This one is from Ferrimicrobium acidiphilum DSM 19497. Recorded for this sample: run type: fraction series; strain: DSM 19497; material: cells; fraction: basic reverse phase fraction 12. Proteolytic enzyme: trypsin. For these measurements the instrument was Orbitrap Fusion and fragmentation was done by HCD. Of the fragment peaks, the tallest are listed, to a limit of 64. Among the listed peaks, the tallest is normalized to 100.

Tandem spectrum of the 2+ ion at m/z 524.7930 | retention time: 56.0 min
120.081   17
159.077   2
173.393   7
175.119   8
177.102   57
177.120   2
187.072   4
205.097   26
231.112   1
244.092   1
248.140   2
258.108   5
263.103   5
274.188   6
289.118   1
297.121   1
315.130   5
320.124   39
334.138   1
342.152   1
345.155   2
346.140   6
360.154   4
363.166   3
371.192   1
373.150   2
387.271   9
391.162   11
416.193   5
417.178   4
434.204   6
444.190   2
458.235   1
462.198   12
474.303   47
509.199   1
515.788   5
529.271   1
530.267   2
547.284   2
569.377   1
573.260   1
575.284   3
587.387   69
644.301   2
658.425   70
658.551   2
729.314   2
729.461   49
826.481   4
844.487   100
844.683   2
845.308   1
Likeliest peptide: GFDAALSLVR
Match probability: 99%
Mods: none
Precursor mass error: +0.1 ppm
Explained intensity: 91%
Observed mass: 1047.571 Da
Peaks accounted for:
mz,ion
844.487,y8
658.425,y6
587.387,y5
177.102,a2
729.461,y7
474.303,y4
320.124,b3
205.097,b2
120.081,F immonium
462.198,b5
391.162,b4
387.271,y3
175.119,y1
434.204,a5
274.188,y2
258.108,int DAA
263.103,int FD
515.788,precursor-H2O(2+)
187.072,int DA
826.481,y8-H2O
363.166,a4
575.284,b6
644.301,b7-H2O
159.077,int DA-CO
547.284,a6
444.190,b5-H2O
373.150,b4-H2O
371.192,int DAAL
334.138,int FDA
569.377,y5-H2O